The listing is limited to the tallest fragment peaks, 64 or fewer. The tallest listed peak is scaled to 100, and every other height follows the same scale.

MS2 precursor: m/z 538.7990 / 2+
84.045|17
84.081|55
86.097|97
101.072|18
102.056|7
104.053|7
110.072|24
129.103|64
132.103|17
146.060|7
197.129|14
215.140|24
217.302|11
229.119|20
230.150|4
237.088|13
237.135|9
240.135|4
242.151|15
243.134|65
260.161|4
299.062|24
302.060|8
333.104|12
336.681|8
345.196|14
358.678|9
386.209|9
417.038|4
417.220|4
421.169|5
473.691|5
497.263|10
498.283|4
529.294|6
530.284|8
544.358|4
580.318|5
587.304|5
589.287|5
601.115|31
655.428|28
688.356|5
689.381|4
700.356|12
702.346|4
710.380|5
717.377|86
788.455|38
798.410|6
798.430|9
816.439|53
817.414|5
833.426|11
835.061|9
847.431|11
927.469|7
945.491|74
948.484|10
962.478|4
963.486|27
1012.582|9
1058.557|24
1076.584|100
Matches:
1. KTHNVHVEI (near certain)
Modified residues: none
Theoretical neutral mass: 1075.5774 Da
Precursor error: +5.6 ppm
Intensity explained: 62%
Cleavages seen: 7 of 8
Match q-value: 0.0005
Neutral mass: 1075.583 Da
Labelled peaks:
84.045|17 = imm(E-H2O)
84.081|55 = imm(K-NH3)
86.097|97 = imm(L/I)
101.072|18 = none
102.056|7 = imm(E)
104.053|7 = none
110.072|24 = imm(H)
129.103|64 = none
132.103|17 = y1
146.060|7 = none
197.129|14 = none
215.140|24 = none
217.302|11 = none
229.119|20 = VE internal
230.150|4 = b2
237.088|13 = none
237.135|9 = VH internal
240.135|4 = y4-H2O^2
242.151|15 = none
243.134|65 = y2-H2O
260.161|4 = none
299.062|24 = none
302.060|8 = none
333.104|12 = none
336.681|8 = none
345.196|14 = none
358.678|9 = none
386.209|9 = none
417.038|4 = none
417.220|4 = none
421.169|5 = none
473.691|5 = none
497.263|10 = y4
498.283|4 = none
529.294|6 = none
530.284|8 = precursor-NH3^2
544.358|4 = none
580.318|5 = b5
587.304|5 = none
589.287|5 = none
601.115|31 = none
655.428|28 = none
688.356|5 = none
689.381|4 = a6
700.356|12 = b6-NH3
702.346|4 = none
710.380|5 = y6
717.377|86 = b6
788.455|38 = a7
798.410|6 = none
798.430|9 = b7-H2O
816.439|53 = b7
817.414|5 = none
833.426|11 = none
835.061|9 = none
847.431|11 = y7
927.469|7 = b8-H2O
945.491|74 = b8
948.484|10 = y8
962.478|4 = none
963.486|27 = none
1012.582|9 = none
1058.557|24 = none
1076.584|100 = precursor

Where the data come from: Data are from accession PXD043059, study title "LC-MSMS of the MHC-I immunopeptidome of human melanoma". The origin of the sample is Homo sapiens. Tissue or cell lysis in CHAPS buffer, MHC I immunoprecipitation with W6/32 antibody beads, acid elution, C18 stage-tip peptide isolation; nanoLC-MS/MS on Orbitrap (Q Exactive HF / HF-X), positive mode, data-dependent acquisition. Recorded for this sample: extract: MHC class I immunoprecipitated peptides. Enzyme field: none; sample not digested.